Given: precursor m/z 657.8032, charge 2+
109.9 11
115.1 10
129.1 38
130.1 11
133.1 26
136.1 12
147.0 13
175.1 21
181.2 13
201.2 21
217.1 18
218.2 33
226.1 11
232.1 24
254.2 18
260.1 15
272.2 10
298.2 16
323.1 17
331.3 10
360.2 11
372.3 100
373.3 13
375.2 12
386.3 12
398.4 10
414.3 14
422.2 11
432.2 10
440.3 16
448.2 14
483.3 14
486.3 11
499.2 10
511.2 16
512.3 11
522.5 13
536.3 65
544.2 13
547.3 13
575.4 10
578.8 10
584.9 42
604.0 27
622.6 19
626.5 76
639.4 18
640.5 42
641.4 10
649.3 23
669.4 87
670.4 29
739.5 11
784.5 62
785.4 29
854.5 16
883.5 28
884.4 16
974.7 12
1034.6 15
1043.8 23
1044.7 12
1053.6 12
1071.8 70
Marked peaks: [(147.0, "y1 +K"), (372.3, "y3 +PQ"), (669.4, "y6 +PAE"), (784.5, "y7 +D"), (883.5, "y8 +V"), (522.5, "y9++ +C(cam)"), (201.2, "b2 +EA"), (272.2, "b3 +A"), (432.2, "b4 +C(cam)"), (129.1, "y1-H2O"), (254.2, "b3-H2O"), (414.3, "b4-H2O"), (373.3, "y3 isotope"), (670.4, "y6 isotope"), (785.4, "y7 isotope"), (884.4, "y8 isotope")]
Potential peptides: {"EAAC(cam)VDPAEPQK": 0.99}
Calculated monoisotopic mass: 1313.5922 Da
Intensity explained: 35%
Bonds covered: 7 of 11
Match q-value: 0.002
From protein: hydroxyacylglutathione hydrolase (TGME49_281630, S8GP63)
Position in protein: 215-226
Taxon: Toxoplasma gondii
Residues the ladder does not order: E1-A2, P7-E9, P10-Q11

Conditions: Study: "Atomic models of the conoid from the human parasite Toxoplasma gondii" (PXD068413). The biological material was derived from Toxoplasma gondii. Protease used: trypsin. The instrument used was Orbitrap Eclipse. Fragments were measured at unit resolution, so match them within 0.5 m/z.